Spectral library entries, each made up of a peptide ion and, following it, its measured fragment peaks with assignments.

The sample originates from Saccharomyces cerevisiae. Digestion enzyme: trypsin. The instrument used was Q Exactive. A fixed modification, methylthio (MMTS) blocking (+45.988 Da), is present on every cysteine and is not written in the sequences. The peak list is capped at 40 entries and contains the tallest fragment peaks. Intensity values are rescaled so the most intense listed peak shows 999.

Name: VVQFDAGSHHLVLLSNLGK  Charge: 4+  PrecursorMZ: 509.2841
147.112[86] (y1)
161.092[146]
171.076[73]
171.148[278] (a2)
175.118[142]
185.164[173]
187.144[999]
189.087[221]
195.123[215]
199.144[172] (b2)
201.123[83]
204.134[77] (y2)
215.138[232]
219.149[76]
228.134[63]
239.148[205]
263.139[144]
283.175[209]
299.169[64]
317.217[73] (y3)
327.201[172] (b3)
357.251[314]
370.688[147]
435.222[63]
488.316[160]
488.720[63]
504.319[65]
518.292[237] (y5)
601.399[85]
628.411[152]
631.370[160] (y6)
643.311[358] (b6-NH3)
715.444[653]
740.367[90]
744.452[81] (y7)
745.466[63]
802.480[803]
828.523[353]
843.531[62] (y8)
1017.529[63]
How sure: 99%

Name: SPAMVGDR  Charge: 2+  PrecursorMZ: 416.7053
60.045[138] (a1)
70.066[208] (imm P)
72.081[572] (imm V)
74.060[45]
84.045[64]
84.081[328]
86.097[999]
102.055[65]
110.071[221]
112.087[52] (imm R-NH3)
129.102[631]
130.086[108]
136.075[49]
147.076[47]
147.113[148]
157.097[144] (a2)
158.091[73] (y1-NH3)
167.093[60]
171.148[53]
173.128[50]
175.119[532] (y1)
185.092[73] (b2)
195.087[49]
199.181[86]
226.118[51]
238.093[105]
255.144[50]
256.129[44] (b3)
272.171[84]
315.166[74]
361.206[47]
386.213[112]
432.255[103]
446.235[85] (y4)
499.298[136]
577.273[83] (y5)
595.319[157]
605.288[99]
648.320[87]
675.365[99]
How sure: 90%

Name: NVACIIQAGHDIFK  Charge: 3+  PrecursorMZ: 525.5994
110.072[107] (imm H)
120.081[163] (imm F)
127.087[151]
129.102[165] (y1-H2O)
130.086[110] (y1-NH3)
136.075[60]
141.102[246]
147.112[115] (y1)
169.097[241]
186.123[999] (a2)
193.046[78] (internal AC-CO)
198.991[168]
199.180[122]
214.118[276] (b2)
221.041[235] (internal AC)
235.092[152] (internal CI-CO)
242.150[73] (internal IQ)
254.150[62]
263.088[89] (internal CI)
285.155[63] (b3)
294.181[144] (y2)
310.114[64] (internal GHD)
334.125[259] (internal ACI)
381.151[62] (internal AGHD)
423.197[34] (internal GHDI)
492.183[91]
494.235[73]
522.292[78] (y4)
605.270[72]
622.296[56]
641.301[53] (b12 2+)
659.350[61] (y5)
681.339[51] (y12 2+)
716.372[214] (y6)
735.378[62]
787.409[332] (y7)
897.456[90] (y8-H2O)
898.442[251]
915.465[128] (y8)
1028.550[198] (y9)
How sure: 99%

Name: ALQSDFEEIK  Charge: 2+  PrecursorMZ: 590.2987
84.044[367] (imm E-H2O)
86.097[851] (imm L/I)
97.478[220]
101.071[522] (imm Q)
120.080[145] (imm F)
129.102[80] (y1-H2O)
147.112[124] (y1)
157.133[999] (a2)
185.127[340] (b2)
260.196[143] (y2)
277.118[87] (internal FE)
371.226[115] (y3-H2O)
608.220[84]
665.345[125] (y5)
780.373[86] (y6)
867.406[561] (y7)
977.441[89]
978.431[256] (y8-NH3)
995.457[346] (y8)
How sure: 99%

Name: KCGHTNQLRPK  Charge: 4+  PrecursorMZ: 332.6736
101.071[95] (imm Q)
102.055[112]
110.072[999] (imm H)
112.087[101] (imm R-NH3)
115.087[92]
120.081[107]
122.009[79]
129.066[75]
129.102[374] (y1-H2O)
130.087[174] (y1-NH3)
136.076[192]
147.113[256] (y1)
175.119[361]
189.087[97]
195.088[128]
209.139[114]
214.082[225]
217.082[73]
226.155[68] (y2-H2O)
228.080[79] (b4-NH3 2+)
237.134[76]
244.165[137] (y2)
253.166[43]
272.172[288]
275.179[131]
284.170[68]
288.202[86]
289.206[127]
294.519[87]
316.089[82]
319.707[90]
344.085[92] (internal CGH)
381.225[92]
383.239[74] (y3-NH3)
400.267[188] (y3)
409.230[94]
430.277[173]
513.355[180] (y4)
529.346[146]
641.406[79] (y5)
How sure: 99%